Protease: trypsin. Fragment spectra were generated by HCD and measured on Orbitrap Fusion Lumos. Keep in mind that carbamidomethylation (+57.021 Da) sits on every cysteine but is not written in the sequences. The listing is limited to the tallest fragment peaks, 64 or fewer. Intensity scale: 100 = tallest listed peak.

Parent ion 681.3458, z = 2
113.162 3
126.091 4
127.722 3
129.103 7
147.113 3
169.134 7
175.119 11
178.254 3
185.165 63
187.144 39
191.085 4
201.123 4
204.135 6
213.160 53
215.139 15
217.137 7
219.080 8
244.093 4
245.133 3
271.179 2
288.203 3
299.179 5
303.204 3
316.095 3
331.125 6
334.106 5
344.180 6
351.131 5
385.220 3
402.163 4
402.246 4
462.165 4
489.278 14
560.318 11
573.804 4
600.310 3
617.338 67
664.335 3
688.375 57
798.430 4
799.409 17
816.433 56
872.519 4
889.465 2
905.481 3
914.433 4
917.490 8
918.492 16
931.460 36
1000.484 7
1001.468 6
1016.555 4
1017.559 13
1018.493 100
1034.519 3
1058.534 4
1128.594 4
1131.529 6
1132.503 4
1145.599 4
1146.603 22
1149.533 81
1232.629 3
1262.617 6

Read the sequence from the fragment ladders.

Charge 2+ and m/z 681.3458 put the neutral mass of the precursor at 1360.677 Da.

y series, C-terminal end first, starting from the mass of water plus a proton (19.018):
y1 175.119: +156.101 = R
y2 288.203: +113.084 = L/I
y3 402.246: +114.043 = N
y4 489.278: +87.032 = S
y5 560.318: +71.040 = A
y6 617.338: +57.020 = G
y7 688.375: +71.037 = A
y8 816.433: +128.058 = Q
y9 931.460: +115.027 = D
y10 1018.493: +87.033 = S
y11 1149.533: +131.040 = M
y12 1262.617: +113.084 = L/I
Final y -> MH+: 99.07 = V

We match the spectrum to VLMSDQAGASNLR, calculated mass 1360.677 Da. The mass differences alone cannot distinguish L from I.

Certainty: high, 99%
Marked peaks: {"y1": 175.12, "a2": 185.17, "int(MS-CO)": 191.09, "b2": 213.16, "int(LM-CO)": 217.14, "int(MS)": 219.08, "int(DQ)": 244.09, "int(LM)": 245.13, "y2-NH3": 271.18, "y2": 288.20, "int(MSD-H2O)": 316.10, "int(SDQ)": 331.13, "int(MSD)": 334.11, "y3-NH3": 385.22, "int(SDQA)": 402.16, "y3": 402.25, "int(MSDQ)": 462.17, "y4": 489.28, "y5": 560.32, "y6-NH3": 600.31, "y6": 617.34, "y7": 688.38, "y8-H2O": 798.43, "y8-NH3": 799.41, "y8": 816.43, "y9-NH3": 914.43, "y9": 931.46, "y10-H2O": 1000.48, "y10-NH3": 1001.47, "y10": 1018.49, "y11-H2O": 1131.53, "y11-NH3": 1132.50, "y11": 1149.53, "y12": 1262.62}